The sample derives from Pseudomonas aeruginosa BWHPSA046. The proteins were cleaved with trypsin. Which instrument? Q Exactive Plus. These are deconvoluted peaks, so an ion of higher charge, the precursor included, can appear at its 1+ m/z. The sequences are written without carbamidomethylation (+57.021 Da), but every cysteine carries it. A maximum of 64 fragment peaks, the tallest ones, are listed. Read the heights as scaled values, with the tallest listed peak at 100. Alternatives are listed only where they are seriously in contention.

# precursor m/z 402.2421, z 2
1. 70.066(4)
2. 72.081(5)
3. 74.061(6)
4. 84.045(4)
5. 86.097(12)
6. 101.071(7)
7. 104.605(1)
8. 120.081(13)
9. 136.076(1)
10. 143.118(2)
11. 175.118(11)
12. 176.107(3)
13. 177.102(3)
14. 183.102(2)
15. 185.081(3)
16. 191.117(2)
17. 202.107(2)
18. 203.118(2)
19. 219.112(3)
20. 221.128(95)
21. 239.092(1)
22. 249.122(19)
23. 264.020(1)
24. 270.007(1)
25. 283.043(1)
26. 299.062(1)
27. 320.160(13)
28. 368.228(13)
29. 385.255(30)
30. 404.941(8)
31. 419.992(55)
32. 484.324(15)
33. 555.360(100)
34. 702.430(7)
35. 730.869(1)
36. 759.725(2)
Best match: TFAVPLR
Probability correct: 98%
Next best: none close
PTMs: none; Calculated monoisotopic mass: 802.4701 Da; Precursor error: -0.6 ppm; Peptide ends: one end was not made by the enzyme; Order taken from the database: P5-L6
Identified fragments:
m/z 175.12: y1
m/z 385.26: y3
m/z 484.32: y4
m/z 555.36: y5
m/z 702.43: y6
m/z 249.12: b2
m/z 320.16: b3
m/z 368.23: y3-NH3
m/z 74.06: a1
m/z 221.13: a2
m/z 191.12: internal FA-CO
m/z 219.11: internal FA
m/z 70.07: P immonium
m/z 72.08: V immonium
m/z 86.10: L/I immonium
m/z 120.08: F immonium